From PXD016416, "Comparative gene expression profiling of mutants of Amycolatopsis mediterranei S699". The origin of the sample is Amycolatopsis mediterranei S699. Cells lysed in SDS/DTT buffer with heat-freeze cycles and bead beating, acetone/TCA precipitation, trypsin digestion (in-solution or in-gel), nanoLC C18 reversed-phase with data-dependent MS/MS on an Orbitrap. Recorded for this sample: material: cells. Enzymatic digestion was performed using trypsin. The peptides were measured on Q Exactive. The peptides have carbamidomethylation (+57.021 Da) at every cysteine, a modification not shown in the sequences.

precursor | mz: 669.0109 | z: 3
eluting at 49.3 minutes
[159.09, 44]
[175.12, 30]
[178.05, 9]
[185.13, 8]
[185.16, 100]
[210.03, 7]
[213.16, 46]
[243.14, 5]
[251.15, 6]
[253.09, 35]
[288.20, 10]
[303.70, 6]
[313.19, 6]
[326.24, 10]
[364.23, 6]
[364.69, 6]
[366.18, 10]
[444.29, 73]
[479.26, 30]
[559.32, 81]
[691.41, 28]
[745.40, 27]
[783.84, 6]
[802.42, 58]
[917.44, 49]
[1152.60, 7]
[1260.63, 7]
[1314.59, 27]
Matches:
#1 LVLLHDPDGQDGWDGVLR (near certain)
Modifications: none; Chemical formula: C89H137N25O28; Error: +2.2 ppm; Matched intensity: 92%; Cleavages seen: 11 of 17; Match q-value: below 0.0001; Protein: DUF3000 domain-containing protein (RAM_13430, A0A9R0NV40); Location: 55-72; Protein's organism: Amycolatopsis mediterranei; Residues the ladder does not order: L1-V2, H5-D6, P7-Q10, G15-V16
Peaks accounted for: 185.16 = a2, 559.32 = y5, 444.29 = y4, 802.42 = y7, 917.44 = y8, 213.16 = b2, 159.09 = imm. W, 253.09 = internal HD, 175.12 = y1, 479.26 = internal LLHD, 691.41 = b6, 745.40 = y6, 1314.59 = y12, 288.20 = y2, 326.24 = b3, 1260.63 = b12, 364.23 = internal LLH, 251.15 = internal LH, 783.84 = y14²⁺, 364.69 = y6-NH3²⁺